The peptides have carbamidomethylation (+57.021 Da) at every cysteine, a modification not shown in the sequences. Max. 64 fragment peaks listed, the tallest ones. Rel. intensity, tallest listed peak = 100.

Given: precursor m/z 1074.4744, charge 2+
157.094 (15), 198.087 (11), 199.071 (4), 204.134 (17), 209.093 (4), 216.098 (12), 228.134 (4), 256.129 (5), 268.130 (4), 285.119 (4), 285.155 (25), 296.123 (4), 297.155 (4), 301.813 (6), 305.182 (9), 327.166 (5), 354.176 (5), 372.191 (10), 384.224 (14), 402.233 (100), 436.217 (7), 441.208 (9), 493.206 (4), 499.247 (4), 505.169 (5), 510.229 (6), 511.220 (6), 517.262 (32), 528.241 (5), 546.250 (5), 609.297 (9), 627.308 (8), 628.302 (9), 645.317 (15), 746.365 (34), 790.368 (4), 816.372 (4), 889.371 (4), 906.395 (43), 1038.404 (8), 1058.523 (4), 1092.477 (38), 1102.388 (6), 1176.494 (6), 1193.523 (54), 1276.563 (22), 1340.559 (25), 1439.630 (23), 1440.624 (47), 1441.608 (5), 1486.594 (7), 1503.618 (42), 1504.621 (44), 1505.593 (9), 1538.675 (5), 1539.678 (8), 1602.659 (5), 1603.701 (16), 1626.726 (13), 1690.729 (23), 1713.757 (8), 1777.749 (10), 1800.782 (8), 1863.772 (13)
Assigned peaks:
  204.13 y2
  305.18 y3
  402.23 y4
  517.26 y5
  746.37 y7
  906.40 y8
  1092.48 y9
  1193.52 y10
  1340.56 y11
  1863.77 y16
  157.09 b2
  285.16 b3
  546.25 b6
  645.32 b7
  1503.62 b13
  384.22 y4-H2O
  499.25 y5-H2O
  889.37 y8-NH3
  1176.49 y10-NH3
  1276.56 y11-CH4SO
  1439.63 y12-CH4SO
  268.13 b3-NH3
  354.18 b4-H2O
  441.21 b5-H2O
  528.24 b6-H2O
  627.31 b7-H2O
  790.37 b8-H2O
  1486.59 b13-NH3
  198.09 int(QS-H2O)
  216.10 int(QS)
  228.13 int(VQ)
  256.13 int(PTG)
  505.17 int(CTQD)
  511.22 int(VYM(+15.99)T)
  1504.62 b13+i
Likeliest peptide: GVQSSSVYM(+15.99)TWCTQDPTGK (confidence 0.99)
Theoretical neutral mass: 2146.9300 Da; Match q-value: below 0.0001; Protein match: Beta-hexosaminidase (SMACR_04610, A0A8S9A4X4); Species: Sordaria macrospora; Measured neutral mass: 2146.934 Da; Order not shown by the fragments: G1-V2, G18-K19

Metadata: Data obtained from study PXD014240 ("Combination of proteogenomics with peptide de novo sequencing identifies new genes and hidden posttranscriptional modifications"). Sample from Sordaria macrospora. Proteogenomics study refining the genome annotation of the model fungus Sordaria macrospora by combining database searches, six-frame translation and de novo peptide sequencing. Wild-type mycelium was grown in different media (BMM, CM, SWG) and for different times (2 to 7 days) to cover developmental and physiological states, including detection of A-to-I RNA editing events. For digestion, trypsin was used.